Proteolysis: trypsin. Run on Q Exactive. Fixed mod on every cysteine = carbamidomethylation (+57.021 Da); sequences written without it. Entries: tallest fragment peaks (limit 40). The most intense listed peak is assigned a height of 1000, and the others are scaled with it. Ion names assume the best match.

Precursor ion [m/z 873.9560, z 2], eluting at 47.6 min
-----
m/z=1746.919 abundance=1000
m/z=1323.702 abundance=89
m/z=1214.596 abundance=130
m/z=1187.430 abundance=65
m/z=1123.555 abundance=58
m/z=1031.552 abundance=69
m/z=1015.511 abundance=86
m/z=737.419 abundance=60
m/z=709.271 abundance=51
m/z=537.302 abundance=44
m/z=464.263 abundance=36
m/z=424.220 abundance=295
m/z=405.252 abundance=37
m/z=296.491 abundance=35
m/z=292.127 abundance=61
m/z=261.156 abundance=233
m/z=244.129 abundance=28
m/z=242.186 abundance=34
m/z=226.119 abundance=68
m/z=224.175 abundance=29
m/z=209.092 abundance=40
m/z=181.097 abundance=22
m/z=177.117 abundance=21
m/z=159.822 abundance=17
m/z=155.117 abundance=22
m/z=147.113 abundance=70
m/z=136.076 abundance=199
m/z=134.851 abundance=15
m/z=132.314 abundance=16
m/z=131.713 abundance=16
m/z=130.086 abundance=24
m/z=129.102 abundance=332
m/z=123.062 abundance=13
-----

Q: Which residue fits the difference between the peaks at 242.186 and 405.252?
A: Here the gap is 163.066, a match for tyrosine (Y) with its residue mass of 163.063.

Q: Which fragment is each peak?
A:
147.113	y1
261.156	y2
424.220	y3
537.302	y4
737.419	y6
1015.511	y8
1214.596	y10
242.186	b2
405.252	b3
1323.702	b11
129.102	y1-H2O
130.086	y1-NH3
244.129	y2-NH3
224.175	b2-H2O
1746.919	precursor
292.127	internal YQ
136.076	Y immonium

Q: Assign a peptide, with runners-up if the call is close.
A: KLYQAQYDLSIYNK - 99%

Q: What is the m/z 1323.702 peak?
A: m/z 1323.702 is assigned as b11, that is, the first 11 residues (KLYQAQYDLSI), charge 1+.

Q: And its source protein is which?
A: Merozoite surface protein 1 (MSP1, Q8I0U8), residues 292 to 305.